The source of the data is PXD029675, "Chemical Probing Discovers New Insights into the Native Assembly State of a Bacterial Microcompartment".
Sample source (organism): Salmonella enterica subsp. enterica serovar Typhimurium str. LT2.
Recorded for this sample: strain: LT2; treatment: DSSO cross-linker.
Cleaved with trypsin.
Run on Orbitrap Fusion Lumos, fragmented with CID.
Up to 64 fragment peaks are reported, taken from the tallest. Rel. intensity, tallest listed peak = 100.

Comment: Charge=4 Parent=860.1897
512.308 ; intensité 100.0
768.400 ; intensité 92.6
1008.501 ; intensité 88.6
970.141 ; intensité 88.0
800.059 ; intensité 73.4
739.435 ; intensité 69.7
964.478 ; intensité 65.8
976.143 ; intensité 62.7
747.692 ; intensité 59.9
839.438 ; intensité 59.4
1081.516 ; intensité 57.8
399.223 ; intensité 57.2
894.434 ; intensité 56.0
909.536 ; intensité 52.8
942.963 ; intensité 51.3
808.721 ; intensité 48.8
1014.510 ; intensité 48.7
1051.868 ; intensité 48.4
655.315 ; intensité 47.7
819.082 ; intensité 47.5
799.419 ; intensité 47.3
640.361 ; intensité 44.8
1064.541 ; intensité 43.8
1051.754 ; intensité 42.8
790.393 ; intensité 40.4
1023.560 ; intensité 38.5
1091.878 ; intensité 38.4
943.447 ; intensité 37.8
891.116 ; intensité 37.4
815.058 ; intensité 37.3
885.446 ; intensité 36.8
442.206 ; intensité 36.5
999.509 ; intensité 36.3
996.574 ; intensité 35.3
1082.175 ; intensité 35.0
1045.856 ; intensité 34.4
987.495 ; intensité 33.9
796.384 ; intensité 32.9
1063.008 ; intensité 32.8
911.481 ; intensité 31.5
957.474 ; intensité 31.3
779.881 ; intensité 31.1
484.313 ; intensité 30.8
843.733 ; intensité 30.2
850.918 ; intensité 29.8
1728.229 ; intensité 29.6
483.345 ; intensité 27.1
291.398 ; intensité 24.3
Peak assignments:
- y(4), 442.206
- y(6) +NV, 655.315
- y(7) +I, 768.400
- y(8) +A, 839.438
- y(10) +IA, 1023.560
- y(17)++, 885.446
- y(18)++ +D, 942.963
- b(4), 399.223
- b(5) +I, 512.308
- b(8) +GGL, 739.435
- b(10) +GI, 909.536
- b(11) +S, 996.574
- a(5), 484.313
What it could be:
#1 DGILIGGLGISGGSVEQDM[Oxidation]DIAQTAIAAINVGTHQ	0.45
#2 DGILIGGIGISGGSVEQDM[Oxidation]DIAQTAIAAINVGTHQ	0.45
The I/L forms fit the peaks equally well.
Observed mass: 3436.730 Da